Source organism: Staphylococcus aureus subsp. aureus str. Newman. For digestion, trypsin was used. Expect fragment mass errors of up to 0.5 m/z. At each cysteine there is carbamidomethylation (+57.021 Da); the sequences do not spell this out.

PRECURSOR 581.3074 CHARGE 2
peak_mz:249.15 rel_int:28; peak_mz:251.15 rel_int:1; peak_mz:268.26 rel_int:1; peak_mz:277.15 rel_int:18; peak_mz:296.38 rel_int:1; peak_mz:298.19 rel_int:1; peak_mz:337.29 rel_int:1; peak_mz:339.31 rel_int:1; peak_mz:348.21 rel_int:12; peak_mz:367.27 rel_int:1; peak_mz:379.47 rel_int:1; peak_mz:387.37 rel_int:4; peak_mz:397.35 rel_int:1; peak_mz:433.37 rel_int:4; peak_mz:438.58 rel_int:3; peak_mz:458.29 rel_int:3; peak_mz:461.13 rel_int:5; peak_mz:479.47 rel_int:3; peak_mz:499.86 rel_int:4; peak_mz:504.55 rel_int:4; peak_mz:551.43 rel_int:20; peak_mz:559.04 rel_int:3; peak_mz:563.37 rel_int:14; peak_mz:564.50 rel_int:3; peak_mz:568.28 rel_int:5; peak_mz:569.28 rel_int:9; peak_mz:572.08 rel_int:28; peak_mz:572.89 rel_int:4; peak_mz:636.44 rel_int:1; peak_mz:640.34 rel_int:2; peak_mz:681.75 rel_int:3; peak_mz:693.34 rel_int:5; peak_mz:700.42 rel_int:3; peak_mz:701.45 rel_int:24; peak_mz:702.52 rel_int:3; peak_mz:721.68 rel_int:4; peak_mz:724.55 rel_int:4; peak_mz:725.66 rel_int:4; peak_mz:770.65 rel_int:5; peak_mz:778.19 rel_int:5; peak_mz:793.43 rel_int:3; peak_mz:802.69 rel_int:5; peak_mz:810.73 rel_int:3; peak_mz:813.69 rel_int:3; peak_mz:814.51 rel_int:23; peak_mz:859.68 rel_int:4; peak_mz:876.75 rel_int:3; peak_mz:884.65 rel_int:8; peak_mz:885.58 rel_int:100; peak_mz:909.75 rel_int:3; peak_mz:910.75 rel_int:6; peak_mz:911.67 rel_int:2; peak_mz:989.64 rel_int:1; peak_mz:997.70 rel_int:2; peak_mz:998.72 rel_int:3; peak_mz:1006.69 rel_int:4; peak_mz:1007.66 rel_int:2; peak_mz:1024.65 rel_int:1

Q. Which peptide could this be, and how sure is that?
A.
- YLALNEATMK[Label:13C(6)15N(2)] 99%

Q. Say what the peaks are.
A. 387.37 y3, 458.29 y4, 701.45 y6, 814.51 y7, 885.58 y8, 998.72 y9, 499.86 y9 2+, 277.15 b2, 348.21 b3, 569.28 y5-H2O, 249.15 a2, 433.37 a4, 572.08 precursor-H2O 2+, 702.52 y6 isotope

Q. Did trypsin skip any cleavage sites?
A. The peptide contains none.

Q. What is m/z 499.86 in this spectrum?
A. Identity of m/z 499.86: y9 2+ - the last 9 residues (LALNEATMK), charge 2+.

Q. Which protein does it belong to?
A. NAD kinase (nadK, A6QFL7), residues 118 to 127.

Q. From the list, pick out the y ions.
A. y3, y4, y6, y7, y8 and y9.